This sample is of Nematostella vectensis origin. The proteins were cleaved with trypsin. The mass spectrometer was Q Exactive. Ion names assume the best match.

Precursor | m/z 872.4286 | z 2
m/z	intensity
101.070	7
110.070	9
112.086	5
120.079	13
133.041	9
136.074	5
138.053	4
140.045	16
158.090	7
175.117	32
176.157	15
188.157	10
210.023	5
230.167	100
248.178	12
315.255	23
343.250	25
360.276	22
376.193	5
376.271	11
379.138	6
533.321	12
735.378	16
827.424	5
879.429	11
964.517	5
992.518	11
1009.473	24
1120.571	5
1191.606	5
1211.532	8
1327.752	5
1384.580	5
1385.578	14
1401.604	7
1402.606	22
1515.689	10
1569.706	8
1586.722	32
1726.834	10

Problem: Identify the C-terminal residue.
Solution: Arginine [R].

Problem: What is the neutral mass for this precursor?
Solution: That works out to 1742.843 Da: (m/z − 1.00728) × 2.

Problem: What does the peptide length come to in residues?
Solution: It contains 13 residues.

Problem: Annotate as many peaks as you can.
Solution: {"175.117": "y1+ +R", "1009.473": "y9+", "1211.532": "y11+ +SD", "1401.604": "y12+ +W[+3.9949]", "343.250": "b1+ +[+229.1629]-L", "533.321": "b2+ +W[+3.9949]", "735.378": "b4+ +SD", "879.429": "b6+ +SG", "992.518": "b7+ +I", "1120.571": "b8+ +Q", "1191.606": "b9+ +A", "158.090": "y1-NH3+", "376.193": "y3-NH3+", "1384.580": "y12-NH3+", "315.255": "a1+", "964.517": "a7+", "379.138": "internal AC[+57.0215]F", "101.070": "immonium Q", "112.086": "immonium R-NH3", "120.079": "immonium F", "133.041": "immonium C(cam)", "230.167": "cleaved tag"}

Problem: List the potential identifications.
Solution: [+229.1629]-LW[+3.9949]SDSGIQAC[+57.0215]FAR, 0.90

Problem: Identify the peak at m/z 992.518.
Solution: The ion b7+ gives the peak at m/z 992.518; it corresponds to the first 7 residues (LWSDSGI), charge 1+.

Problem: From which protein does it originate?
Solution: Uncharacterized protein (NEMVEDRAFT_v1g177378, A7RG04), residues 130 to 142.

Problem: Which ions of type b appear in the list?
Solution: b1, b2, b4, b6, b7, b8 and b9.